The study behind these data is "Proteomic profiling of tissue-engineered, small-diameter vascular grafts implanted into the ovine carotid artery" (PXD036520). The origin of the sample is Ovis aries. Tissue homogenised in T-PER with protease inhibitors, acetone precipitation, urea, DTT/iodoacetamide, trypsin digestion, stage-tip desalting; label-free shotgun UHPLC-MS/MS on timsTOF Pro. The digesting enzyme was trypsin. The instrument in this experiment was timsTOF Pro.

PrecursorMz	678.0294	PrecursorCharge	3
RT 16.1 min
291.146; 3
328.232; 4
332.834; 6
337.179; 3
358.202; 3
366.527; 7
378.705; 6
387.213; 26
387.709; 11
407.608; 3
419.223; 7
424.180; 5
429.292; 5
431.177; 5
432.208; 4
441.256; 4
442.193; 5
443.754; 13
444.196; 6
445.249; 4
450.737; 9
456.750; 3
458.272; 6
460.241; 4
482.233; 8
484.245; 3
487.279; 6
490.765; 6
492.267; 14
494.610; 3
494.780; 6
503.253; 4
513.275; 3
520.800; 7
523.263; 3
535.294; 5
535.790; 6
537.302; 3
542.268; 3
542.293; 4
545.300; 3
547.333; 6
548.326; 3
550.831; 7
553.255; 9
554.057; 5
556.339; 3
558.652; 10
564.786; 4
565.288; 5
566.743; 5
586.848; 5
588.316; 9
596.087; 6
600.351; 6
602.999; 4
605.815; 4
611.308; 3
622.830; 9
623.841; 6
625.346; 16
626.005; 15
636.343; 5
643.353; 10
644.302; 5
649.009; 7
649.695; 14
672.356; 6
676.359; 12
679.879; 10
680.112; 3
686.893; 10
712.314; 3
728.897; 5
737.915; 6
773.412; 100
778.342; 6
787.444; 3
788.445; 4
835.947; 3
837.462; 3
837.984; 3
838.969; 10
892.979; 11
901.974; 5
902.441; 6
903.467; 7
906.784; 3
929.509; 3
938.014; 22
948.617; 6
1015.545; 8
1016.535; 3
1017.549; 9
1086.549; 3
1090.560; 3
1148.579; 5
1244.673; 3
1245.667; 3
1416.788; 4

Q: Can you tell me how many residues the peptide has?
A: 20 residues.

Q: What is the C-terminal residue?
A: Lysine, K.

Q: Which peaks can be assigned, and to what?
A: 419.223 y4; 676.359 y6 +EK; 773.412 y7 +P; 387.213 y7 2+; 443.754 y8 2+ +L; 1017.549 y9 +M; 1244.673 y12 +GGI; 622.830 y12 2+; 686.893 y13 2+ +K; 837.462 y16 2+ +TVT; 901.974 y17 2+ +E; 902.441 b10; 1015.545 b11 +I; 378.705 y7-NH3 2+; 728.897 y14-NH3 2+; 892.979 y17-H2O 2+; 442.193 b5-H2O; 564.786 b12-H2O 2+; 565.288 b12-NH3 2+; 672.356 precursor-NH3 3+; 1016.535 precursor 2+; 1245.667 y12 13C

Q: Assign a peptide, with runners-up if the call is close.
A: SAAETVTKGGIMLPEKSQGK - secure

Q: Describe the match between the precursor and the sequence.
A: A theoretical m/z of 678.0296 puts the error at -0.3 ppm.

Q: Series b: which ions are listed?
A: b10 and b11.